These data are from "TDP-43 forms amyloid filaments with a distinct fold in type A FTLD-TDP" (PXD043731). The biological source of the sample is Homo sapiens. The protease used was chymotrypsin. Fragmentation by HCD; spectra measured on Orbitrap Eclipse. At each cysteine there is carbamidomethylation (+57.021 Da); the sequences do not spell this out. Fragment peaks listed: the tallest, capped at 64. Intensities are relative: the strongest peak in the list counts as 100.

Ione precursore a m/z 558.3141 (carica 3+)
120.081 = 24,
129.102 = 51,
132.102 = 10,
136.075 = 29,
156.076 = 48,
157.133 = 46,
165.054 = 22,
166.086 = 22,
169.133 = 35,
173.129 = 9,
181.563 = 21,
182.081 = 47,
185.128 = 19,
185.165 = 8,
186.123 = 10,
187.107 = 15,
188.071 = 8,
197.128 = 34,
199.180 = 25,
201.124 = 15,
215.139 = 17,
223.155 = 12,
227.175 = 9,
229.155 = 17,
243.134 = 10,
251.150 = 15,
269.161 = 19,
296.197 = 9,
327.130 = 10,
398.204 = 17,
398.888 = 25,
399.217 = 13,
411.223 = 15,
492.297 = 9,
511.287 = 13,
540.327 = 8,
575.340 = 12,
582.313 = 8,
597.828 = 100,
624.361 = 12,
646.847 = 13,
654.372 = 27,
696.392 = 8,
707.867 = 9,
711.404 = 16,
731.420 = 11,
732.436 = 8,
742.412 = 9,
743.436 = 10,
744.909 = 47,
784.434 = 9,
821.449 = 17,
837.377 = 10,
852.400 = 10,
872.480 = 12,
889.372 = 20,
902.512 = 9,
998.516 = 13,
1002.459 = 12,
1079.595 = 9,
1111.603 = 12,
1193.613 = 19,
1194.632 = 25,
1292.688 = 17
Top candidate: ALPVVDEKGRVVDIY
Confidence in the match: 90%
Mods: none; Elemental formula: C76H125N19O23; Precursor error: +0.5 ppm; Explained intensity: 24%; Backbone bonds with an ion: 6 of 14; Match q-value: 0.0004; Taxon: Homo sapiens; Precursor neutral mass: 1671.920 Da
Fragment annotation:
120.081 = 24 "n/a",
129.102 = 51 "n/a",
132.102 = 10 "n/a",
136.075 = 29 "imm Y",
156.076 = 48 "n/a",
157.133 = 46 "a2",
165.054 = 22 "n/a",
166.086 = 22 "n/a",
169.133 = 35 "n/a",
173.129 = 9 "n/a",
181.563 = 21 "n/a",
182.081 = 47 "y1",
185.128 = 19 "b2",
185.165 = 8 "n/a",
186.123 = 10 "n/a",
187.107 = 15 "n/a",
188.071 = 8 "n/a",
197.128 = 34 "n/a",
199.180 = 25 "n/a",
201.124 = 15 "n/a",
215.139 = 17 "n/a",
223.155 = 12 "n/a",
227.175 = 9 "n/a",
229.155 = 17 "n/a",
243.134 = 10 "n/a",
251.150 = 15 "n/a",
269.161 = 19 "n/a",
296.197 = 9 "internal PVV",
327.130 = 10 "n/a",
398.204 = 17 "n/a",
398.888 = 25 "n/a",
399.217 = 13 "n/a",
411.223 = 15 "y7^2",
492.297 = 9 "n/a",
511.287 = 13 "n/a",
540.327 = 8 "n/a",
575.340 = 12 "n/a",
582.313 = 8 "n/a",
597.828 = 100 "n/a",
624.361 = 12 "n/a",
646.847 = 13 "y11^2",
654.372 = 27 "n/a",
696.392 = 8 "y12^2",
707.867 = 9 "n/a",
711.404 = 16 "n/a",
731.420 = 11 "n/a",
732.436 = 8 "n/a",
742.412 = 9 "n/a",
743.436 = 10 "n/a",
744.909 = 47 "y13^2",
784.434 = 9 "n/a",
821.449 = 17 "y7",
837.377 = 10 "n/a",
852.400 = 10 "n/a",
872.480 = 12 "n/a",
889.372 = 20 "n/a",
902.512 = 9 "n/a",
998.516 = 13 "n/a",
1002.459 = 12 "n/a",
1079.595 = 9 "n/a",
1111.603 = 12 "n/a",
1193.613 = 19 "y10",
1194.632 = 25 "n/a",
1292.688 = 17 "y11"